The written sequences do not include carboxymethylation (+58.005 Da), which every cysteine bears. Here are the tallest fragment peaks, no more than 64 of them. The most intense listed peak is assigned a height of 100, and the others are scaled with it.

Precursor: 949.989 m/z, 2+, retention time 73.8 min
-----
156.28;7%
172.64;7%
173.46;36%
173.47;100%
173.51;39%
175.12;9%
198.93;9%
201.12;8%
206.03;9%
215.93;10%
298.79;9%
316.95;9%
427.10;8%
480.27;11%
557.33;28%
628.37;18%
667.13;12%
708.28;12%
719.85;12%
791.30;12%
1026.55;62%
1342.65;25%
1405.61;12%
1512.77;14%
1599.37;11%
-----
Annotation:
y6	628.37
y10	1026.55
y15	1512.77
b2	201.12
b6	557.33
b14	1342.65
y14-NH3^2	719.85
Sequences that fit:
1. SLSVGLDSNPATEAPEALK: 90%
Modified residues: none | Theoretical neutral mass: 1897.9633 Da | Explained intensity: 34% | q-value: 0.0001

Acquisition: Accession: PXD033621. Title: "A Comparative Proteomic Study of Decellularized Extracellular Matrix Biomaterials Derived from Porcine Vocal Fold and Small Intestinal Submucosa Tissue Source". The sample under study is from Sus scrofa. Conditions of this sample: material: vocal fold; treatment: native (not decellularized). Proteins were subjected to digestion with trypsin. The instrument used was Orbitrap Fusion.